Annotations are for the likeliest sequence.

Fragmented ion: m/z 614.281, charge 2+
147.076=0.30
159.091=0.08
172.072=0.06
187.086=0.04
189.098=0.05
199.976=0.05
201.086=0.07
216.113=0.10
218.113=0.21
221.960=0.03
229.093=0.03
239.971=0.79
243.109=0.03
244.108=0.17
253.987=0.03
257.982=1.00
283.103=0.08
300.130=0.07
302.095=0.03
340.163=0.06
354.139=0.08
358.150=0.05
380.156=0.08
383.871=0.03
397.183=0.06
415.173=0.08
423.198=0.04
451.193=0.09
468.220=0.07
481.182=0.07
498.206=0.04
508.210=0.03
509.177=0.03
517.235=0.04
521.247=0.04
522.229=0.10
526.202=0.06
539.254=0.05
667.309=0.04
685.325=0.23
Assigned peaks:
mz,ion
147.076,y1 +Q
218.113,y2 +A
517.235,y6
685.325,y8 +PA
244.108,b2 +GW
358.150,b3 +N
415.173,b4 +G
201.086,y2-NH3
526.202,b5-NH3
216.113,a2
229.093,int GNG
243.109,int AGN
300.130,int NGQ
340.163,int PAGN
397.183,int NGQP
468.220,int PAGNGA
159.091,imm(W)
Sequence: GWNGQPAGNGAAQ
Probability: 99%
Molecular formula: C51H74N18O18; Intensity explained: 37%; Bond coverage: 7 of 12; From protein: fructose-bisphosphate aldolase (CHLRE_02g093450v5, A8I9H5); Taxon: Chlamydomonas reinhardtii; Observed mass: 1226.547 Da; Order taken from the database: G1-W2, P6-A7, G8-A11

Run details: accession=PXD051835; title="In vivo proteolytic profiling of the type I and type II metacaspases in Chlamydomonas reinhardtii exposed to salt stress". Sample species: Chlamydomonas reinhardtii. Digestion: trypsin. Mass spectrometer Q Exactive HF, fragmentation HCD.